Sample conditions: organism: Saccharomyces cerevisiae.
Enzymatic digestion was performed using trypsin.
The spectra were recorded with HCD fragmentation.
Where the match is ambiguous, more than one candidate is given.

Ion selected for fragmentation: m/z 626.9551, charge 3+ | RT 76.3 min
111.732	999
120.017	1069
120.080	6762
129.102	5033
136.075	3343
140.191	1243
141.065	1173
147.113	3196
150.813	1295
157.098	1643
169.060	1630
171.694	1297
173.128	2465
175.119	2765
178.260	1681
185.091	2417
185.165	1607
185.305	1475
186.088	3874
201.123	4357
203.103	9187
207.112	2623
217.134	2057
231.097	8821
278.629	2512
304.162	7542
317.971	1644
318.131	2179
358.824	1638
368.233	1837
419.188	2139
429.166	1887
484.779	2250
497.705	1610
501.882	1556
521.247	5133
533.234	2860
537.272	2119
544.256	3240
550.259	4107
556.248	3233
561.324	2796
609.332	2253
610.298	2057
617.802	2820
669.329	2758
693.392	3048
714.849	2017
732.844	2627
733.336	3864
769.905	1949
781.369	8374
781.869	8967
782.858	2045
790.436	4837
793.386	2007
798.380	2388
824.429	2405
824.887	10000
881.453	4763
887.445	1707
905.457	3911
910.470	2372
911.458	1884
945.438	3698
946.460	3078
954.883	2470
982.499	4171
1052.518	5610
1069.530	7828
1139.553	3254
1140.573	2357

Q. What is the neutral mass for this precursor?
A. 1877.843 Da, where the mass equals 3 times (m/z − 1.00728).

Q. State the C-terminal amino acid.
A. R = arginine.

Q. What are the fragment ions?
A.
  120.080 imm. F
  175.119 y1
  203.103 a2
  231.097 b2
  278.629 y4^2
  304.162 y2
  318.131 b3
  419.188 y3
  521.247 y12^3
  537.272 y8^2
  550.259 y13^3
  556.248 y4
  669.329 y5
  732.844 y11^2
  781.369 y12^2
  781.869 y12^2 iso1
  798.380 y6
  824.887 y13^2
  945.438 y7

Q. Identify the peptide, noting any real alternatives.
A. TESPFEDKFEIHDER (99%)